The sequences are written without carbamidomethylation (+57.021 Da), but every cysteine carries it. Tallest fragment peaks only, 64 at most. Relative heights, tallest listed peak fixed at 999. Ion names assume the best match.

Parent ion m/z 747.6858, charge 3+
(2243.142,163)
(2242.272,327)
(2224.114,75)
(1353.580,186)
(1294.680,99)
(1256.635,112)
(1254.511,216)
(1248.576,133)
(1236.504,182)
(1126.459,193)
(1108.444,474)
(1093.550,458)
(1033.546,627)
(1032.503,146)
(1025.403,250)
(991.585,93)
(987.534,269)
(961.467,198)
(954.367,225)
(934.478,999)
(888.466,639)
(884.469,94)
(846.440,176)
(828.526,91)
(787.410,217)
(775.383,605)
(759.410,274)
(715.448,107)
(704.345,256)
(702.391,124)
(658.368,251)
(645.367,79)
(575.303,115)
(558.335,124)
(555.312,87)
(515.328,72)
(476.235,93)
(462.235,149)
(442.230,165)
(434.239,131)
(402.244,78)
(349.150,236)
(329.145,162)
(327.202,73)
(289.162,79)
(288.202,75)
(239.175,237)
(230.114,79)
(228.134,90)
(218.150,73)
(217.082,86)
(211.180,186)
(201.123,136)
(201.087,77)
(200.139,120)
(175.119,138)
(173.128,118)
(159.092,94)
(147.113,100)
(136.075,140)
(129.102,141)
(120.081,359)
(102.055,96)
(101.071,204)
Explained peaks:
- 147.113: y1
- 218.150: y2
- 476.235: y4
- 575.303: y5
- 704.345: y6
- 775.383: y7
- 888.466: y8
- 987.534: y9
- 954.367: b8
- 1025.403: b9
- 1126.459: b10
- 1254.511: b11
- 1353.580: b12
- 129.102: y1-H2O
- 200.139: y2-H2O
- 201.123: y2-NH3
- 1108.444: b10-H2O
- 1236.504: b11-H2O
- 101.071: Imm-Q
- 102.055: Imm-E
- 120.081: Imm-F
Rank 1: LPM(+31.99)FGCTDATQVLAEVEEAK (0.80) / another sequence or form (0.20)

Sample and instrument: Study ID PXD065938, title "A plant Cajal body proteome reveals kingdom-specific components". The sample was sourced from Nicotiana benthamiana. Sample details: material: leaf nuclear fractions and isolated Cajal bodies; extract: fluorescence-activated sorted nuclei and particles, crosslink reversed; method: label-free, Orbitrap Exploris 480, top20 HCD; pooled peak list. Digestion enzyme: trypsin. Where isotope peaks gave a fragment's charge, it was converted to its singly charged m/z.